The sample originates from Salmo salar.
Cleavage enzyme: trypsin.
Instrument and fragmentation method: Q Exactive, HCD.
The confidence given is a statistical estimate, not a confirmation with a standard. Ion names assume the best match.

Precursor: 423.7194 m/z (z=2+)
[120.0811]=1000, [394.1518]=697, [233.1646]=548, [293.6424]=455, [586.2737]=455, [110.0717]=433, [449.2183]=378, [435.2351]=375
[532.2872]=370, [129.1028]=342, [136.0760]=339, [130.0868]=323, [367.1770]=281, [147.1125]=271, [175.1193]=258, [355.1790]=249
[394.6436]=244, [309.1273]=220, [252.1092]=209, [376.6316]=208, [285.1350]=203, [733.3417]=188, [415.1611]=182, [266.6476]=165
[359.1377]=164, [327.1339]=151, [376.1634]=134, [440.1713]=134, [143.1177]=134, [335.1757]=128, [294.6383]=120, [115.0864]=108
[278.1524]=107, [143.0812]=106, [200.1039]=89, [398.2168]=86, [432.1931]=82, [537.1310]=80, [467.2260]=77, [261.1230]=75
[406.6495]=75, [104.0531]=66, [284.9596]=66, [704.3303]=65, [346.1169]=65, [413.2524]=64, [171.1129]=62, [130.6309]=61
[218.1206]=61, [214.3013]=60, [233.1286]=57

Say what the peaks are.
147.1125 = y1 +K | 278.1524 = y2 +M | 335.1757 = y3 +G | 449.2183 = y4 +N | 586.2737 = y5 +H | 293.6424 = y5++ | 733.3417 = y6 +F | 367.1770 = y6++ | 398.2168 = b3 +LFH | 129.1028 = y1-H2O | 130.0868 = y1-NH3 | 261.1230 = y2-NH3 | 432.1931 = y4-NH3 | 233.1646 = a2 | 252.1092 = internal-HN | 285.1350 = internal-FH | 309.1273 = internal-HNG | 440.1713 = internal-HNGM | 104.0531 = Imm-M | 110.0717 = Imm-H | 120.0811 = Imm-F

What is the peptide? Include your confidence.
LFHNGMK
Probability correct: 99%

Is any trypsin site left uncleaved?
No site was missed.